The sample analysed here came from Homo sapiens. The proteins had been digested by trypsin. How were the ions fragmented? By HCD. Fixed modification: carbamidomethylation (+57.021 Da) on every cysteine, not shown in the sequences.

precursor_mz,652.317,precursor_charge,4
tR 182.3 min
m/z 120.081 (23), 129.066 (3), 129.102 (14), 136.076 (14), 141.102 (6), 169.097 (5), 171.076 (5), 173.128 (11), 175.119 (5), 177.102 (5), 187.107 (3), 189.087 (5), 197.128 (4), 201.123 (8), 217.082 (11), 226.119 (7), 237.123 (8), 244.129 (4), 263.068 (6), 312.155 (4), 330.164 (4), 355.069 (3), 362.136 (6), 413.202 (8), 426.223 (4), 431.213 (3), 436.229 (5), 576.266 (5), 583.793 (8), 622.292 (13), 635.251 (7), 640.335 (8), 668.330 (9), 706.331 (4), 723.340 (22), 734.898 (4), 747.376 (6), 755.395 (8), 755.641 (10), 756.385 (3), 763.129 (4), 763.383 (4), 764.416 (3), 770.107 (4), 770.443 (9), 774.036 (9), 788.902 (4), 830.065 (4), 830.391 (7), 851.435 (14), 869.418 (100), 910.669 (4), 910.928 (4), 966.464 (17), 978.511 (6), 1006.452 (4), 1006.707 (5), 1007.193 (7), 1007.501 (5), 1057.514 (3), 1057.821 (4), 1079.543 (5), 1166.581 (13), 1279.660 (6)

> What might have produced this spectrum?
TDITYPAGFM[+15.9949]DVISIDKTGENFR (almost certain)

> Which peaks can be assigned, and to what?
120.081,immonium F
136.076,immonium Y
175.119,y1
189.087,a2
217.082,b2
226.119,int PAG
312.155,b3-18
330.164,b3
362.136,int M[+15.9949]DV
413.202,b4-18
426.223,y7^2+
431.213,b4
436.229,y3
576.266,b5-18
583.793,y10^2+
622.292,y5
635.251,int PAGFM[+15.9949]D
640.335,y11^2+
723.340,y6
747.376,y13^2+
851.435,y7
869.418,precursor^3+
966.464,b9
1079.543,y9
1166.581,y10
1279.660,y11

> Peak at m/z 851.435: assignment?
The ion observed at m/z 851.435 is y7. It represents the last 7 residues (KTGENFR), charge 1+.

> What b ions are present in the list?
b2, b3, b4 and b9.

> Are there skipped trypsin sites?
1, namely after K17.